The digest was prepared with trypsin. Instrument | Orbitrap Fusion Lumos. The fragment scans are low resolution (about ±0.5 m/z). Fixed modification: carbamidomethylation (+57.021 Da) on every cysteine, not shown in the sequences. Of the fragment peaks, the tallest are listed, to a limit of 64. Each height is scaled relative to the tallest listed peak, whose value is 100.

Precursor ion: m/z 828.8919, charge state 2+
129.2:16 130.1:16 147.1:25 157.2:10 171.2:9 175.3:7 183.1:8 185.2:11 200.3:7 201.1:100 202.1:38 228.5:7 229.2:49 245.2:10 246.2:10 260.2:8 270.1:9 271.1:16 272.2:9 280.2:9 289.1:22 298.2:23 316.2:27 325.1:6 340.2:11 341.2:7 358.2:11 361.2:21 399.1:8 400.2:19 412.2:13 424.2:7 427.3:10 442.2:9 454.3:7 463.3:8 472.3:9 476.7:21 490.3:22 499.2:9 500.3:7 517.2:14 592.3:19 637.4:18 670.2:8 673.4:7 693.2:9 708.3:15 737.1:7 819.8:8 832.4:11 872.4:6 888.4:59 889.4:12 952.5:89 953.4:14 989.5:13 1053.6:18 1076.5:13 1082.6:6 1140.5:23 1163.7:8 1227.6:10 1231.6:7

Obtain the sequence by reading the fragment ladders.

For the precursor at m/z 828.8919 in charge state 2+, the neutral mass is 1655.769 Da.

Here is the y series, read from the C-terminus and starting from water plus a proton (19.018):
y1 147.1: +128.1 = K/Q
y2 260.2: +113.1 = L/I
y3 361.2: +101.0 = T
y4 490.3: +129.1 = E
y5 637.4: +147.1 = F
y6 708.3: +70.9 = A
y8 952.5: +244.2 = a gap that may be D + E, or F + P, or L/I + M, or M(+15.99) + P (this step gives no order)
y9 1053.6: +101.1 = T
y10 1140.5: +86.9 = S
y11 1227.6: +87.1 = S
Final y -> MH+: 429.2 = a stretch of undetermined residues

b-ion ladder, read starting at the N-terminus, from a single proton (1.007):
b2 229.2: +228.2 = a gap that may be D + L/I, or E + V, or M + P, or N + N (this step gives no order)
b3 316.2: +87.0 = S
b5 517.2: +201.0 = a gap that may be N + S (this step gives no order)

Across the two ladders, b 316.2 to the complement of y 1227.6: 114.0 = N

That gives <228.2>SNSST<244.2>AFETL(K/Q); these steps do not settle the rest. Read L as L or I.

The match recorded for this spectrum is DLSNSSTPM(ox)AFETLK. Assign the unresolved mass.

- DL: calculated 228.111, observed 228.2
- PM(ox): calculated 244.088, observed 244.2
The whole peptide comes to 1655.771 Da, against 1655.769 measured.

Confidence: firm, 99%
Annotated peaks:
y1-H2O	129.2
y1	147.1
a2	201.1
b2	229.2
y2	260.2
b3-H2O	298.2
b3	316.2
y3	361.2
b4-H2O	412.2
y4-H2O	472.3
y8 2+	476.7
y4	490.3
b5-H2O	499.2
b5	517.2
y5	637.4
y6	708.3
precursor-H2O 2+	819.8
y8	952.5
y8 isotope	953.4
y9	1053.6
y10	1140.5
y11	1227.6